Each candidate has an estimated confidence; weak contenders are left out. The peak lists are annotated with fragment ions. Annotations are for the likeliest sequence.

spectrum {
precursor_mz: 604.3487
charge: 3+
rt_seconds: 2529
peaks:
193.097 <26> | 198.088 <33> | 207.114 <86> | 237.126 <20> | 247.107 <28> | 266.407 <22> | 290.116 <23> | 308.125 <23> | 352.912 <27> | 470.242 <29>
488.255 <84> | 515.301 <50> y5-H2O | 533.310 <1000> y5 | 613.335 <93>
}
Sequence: EFVEKLKEKFSSALR - 0.60

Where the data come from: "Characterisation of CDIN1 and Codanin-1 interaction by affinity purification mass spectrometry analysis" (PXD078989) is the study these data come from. Species sampled: Homo sapiens. Recorded for this sample: strain: HUDEP-2. Digest: trypsin. Spectra from Q Exactive, fragmentation method HCD.